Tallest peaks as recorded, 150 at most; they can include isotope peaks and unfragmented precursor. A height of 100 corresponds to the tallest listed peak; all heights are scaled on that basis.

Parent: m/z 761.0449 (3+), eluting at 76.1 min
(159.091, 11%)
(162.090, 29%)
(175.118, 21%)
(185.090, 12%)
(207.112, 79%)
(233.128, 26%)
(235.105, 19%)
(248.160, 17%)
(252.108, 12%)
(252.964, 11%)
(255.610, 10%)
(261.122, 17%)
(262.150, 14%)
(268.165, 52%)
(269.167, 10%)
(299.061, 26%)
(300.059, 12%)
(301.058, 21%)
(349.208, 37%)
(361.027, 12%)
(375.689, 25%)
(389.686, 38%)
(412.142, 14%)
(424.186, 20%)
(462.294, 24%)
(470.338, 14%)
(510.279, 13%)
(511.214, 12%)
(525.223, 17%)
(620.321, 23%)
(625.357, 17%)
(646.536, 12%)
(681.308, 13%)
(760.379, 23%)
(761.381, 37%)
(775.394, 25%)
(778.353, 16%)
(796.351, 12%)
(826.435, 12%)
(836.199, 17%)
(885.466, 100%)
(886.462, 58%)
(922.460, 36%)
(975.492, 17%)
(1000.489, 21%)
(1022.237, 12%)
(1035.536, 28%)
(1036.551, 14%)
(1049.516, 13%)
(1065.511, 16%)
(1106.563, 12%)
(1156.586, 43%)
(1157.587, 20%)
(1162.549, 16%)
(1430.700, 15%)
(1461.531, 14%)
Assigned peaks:
- 248.160: y2 +TK
- 349.208: y3 +T
- 462.294: y4 +L
- 625.357: y5 +Y
- 885.466: y7 +PY
- 1000.489: y8 +D
- 1156.586: y10 +GV
- 975.492: y18 2+
- 235.105: b2 +FS
- 207.112: a2
- 252.108: int GGH
- 268.165: int PGL
- 412.142: int GGHC(cam)
- 424.186: int PYY
- 269.167: int PGL 13C
- 886.462: y7 13C
- 1157.587: y10 13C
Possible peptides:
  FSPGLVGGHC(cam)IGVDPYYLTTK, probability 90%
Modified residues: carbamidomethylation on C10
Molecular formula: C105H157N25O30S
Mass error: -5.3 ppm
Protein: UDP-glucose/GDP-mannose dehydrogenase family protein (NITMOv2_3370, A0A0K2GGL3)
Order not fixed by the main ion series: F1-S2, G4-I11, G12-V13, P15-Y16, T20-K21

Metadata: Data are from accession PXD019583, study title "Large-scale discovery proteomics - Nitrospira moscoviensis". Sample: Nitrospira moscoviensis. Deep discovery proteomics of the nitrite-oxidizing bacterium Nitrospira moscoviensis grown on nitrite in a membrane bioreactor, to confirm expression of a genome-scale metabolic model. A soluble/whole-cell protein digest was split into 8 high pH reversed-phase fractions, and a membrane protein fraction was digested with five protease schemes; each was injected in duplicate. Conditions of this sample: run type: fraction series; strain: M-1; genome: NZ_CP011801.1; material: cells; medium: NOB mineral salts medium with nitrite; setting: membrane bioreactor, steady state; extract: soluble protein fraction, high pH reversed-phase fractionated; fraction: high pH fraction 7. Digestion: trypsin. Instrument: Q Exactive.